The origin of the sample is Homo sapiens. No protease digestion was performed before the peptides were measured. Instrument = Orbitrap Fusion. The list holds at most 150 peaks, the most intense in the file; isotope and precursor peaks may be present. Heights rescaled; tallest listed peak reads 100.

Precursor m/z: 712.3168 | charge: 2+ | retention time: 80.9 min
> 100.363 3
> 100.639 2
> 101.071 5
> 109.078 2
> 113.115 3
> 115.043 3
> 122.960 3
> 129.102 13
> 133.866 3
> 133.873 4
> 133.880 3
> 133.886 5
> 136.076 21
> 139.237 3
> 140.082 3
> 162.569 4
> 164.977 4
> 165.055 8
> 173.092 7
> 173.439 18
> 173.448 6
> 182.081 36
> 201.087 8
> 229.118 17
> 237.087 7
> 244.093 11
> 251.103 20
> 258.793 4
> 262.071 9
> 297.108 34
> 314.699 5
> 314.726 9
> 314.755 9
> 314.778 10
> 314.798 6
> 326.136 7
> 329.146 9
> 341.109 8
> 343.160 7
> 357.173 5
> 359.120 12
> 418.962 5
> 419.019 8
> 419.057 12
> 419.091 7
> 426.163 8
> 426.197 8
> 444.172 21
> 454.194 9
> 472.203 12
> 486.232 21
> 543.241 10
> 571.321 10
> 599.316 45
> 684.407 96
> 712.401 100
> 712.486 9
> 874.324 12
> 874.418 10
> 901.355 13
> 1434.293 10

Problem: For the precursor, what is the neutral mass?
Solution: With 1.00728 as the proton mass, (m/z − 1.00728) × 2 = 1422.619 Da.

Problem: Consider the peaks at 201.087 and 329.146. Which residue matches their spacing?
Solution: The peaks are 128.059 apart, matching glutamine (Q) with residue mass 128.059.

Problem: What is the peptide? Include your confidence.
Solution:
* AEQDVENDLLDY	99%

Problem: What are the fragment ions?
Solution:
101.071 → immonium Q
136.076 → immonium Y
173.092 → a2
182.081 → y1
201.087 → b2
297.108 → y2
329.146 → b3
341.109 → int. END-H2O
343.160 → int. QDV
359.120 → int. END
426.163 → b4-H2O
444.172 → b4
472.203 → int. EQDV
543.241 → b5
901.355 → b8

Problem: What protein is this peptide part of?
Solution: ATP-dependent RNA helicase DDX39A (DDX39A, O00148), residues 2 to 13.